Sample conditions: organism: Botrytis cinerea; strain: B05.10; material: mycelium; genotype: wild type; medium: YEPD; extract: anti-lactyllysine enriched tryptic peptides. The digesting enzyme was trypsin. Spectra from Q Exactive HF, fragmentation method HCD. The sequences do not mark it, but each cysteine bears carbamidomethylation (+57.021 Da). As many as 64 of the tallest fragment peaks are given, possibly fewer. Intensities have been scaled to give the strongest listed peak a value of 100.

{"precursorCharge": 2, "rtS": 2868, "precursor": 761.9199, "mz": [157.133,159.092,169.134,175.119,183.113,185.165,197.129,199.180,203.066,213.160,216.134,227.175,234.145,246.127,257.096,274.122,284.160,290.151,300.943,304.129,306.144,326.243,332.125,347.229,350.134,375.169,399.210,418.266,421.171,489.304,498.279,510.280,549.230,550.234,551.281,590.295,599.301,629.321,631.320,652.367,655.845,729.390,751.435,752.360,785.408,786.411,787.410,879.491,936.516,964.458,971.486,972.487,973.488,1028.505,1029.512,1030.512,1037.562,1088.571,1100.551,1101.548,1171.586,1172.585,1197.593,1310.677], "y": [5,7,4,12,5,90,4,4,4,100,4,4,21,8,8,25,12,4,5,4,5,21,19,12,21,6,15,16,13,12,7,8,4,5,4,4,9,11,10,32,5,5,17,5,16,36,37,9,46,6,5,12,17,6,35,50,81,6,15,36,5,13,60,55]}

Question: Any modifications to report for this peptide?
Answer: No, none to report.

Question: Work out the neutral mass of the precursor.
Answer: Evaluating 2 × (m/z − 1.00728) gives 1521.825 Da.

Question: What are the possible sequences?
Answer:
* VILCTGQVYAALSK, probability 0.99

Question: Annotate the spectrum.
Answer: 234.145 y2, 347.229 y3, 418.266 y4, 489.304 y5, 652.367 y6, 751.435 y7, 879.491 y8, 936.516 y9, 1037.562 y10, 1197.593 y11, 599.301 y11++, 1310.677 y12, 655.845 y12++, 213.160 b2, 326.243 b3, 216.134 y2-H2O, 510.280 y10-H2O++, 590.295 y11-H2O++, 185.165 a2, 199.180 int IL-CO, 227.175 int IL, 246.127 int LC-CO, 274.122 int LC, 306.144 int YAA, 375.169 int LCT
Probable second peptide in the scan: DSFAAGWGVMVSHR, 2+, precursor 760.36. Ions: 175.119 y1, 203.066 b2, 350.134 b3, 399.210 y3, 421.171 b4, 498.279 y4, 549.230 b6, 629.321 y5, 785.408 y7, 971.486 y8, 1028.505 y9